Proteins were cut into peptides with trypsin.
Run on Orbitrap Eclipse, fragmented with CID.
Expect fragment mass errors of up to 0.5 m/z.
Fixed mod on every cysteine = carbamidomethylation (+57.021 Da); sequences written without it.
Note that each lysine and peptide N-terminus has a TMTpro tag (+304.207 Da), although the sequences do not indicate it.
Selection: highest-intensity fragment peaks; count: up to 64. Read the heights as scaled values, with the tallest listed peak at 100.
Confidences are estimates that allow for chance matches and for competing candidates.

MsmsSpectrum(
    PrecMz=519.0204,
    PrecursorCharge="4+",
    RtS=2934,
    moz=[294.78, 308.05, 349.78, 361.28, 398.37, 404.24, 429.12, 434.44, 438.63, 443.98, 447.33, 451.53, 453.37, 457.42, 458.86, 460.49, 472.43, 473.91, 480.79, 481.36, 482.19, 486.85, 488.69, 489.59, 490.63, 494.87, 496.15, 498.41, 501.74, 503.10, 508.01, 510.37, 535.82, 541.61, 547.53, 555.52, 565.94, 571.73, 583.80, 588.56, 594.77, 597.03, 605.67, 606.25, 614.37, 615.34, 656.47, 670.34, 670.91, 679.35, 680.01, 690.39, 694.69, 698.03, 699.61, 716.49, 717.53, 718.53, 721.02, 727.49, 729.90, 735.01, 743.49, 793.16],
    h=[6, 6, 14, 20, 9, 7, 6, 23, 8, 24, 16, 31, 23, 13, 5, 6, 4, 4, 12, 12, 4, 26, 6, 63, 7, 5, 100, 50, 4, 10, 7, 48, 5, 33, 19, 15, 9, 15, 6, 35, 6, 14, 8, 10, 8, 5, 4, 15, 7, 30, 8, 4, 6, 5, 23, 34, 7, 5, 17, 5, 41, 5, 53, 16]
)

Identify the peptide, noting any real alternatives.
1. EWGSHAHTFQVQSVR: 99%

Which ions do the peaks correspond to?
y3 at 361.28; b1 at 434.44; b5++ at 451.53; b6++ at 486.85; y4 at 489.59; y4 isotope at 490.63; b10+++ at 496.15; b7++ at 555.52; y5 at 588.56; b8-H2O++ at 597.03; b8++ at 606.25; b9++ at 679.35; y6 at 716.49; y6 isotope at 717.53; y13++ at 727.49; b10++ at 743.49; b11++ at 793.16

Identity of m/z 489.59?
That peak, m/z 489.59, is y4: the last 4 residues (QSVR), charge 1+.

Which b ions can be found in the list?
b1, b5, b6, b7, b8, b9, b10 and b11.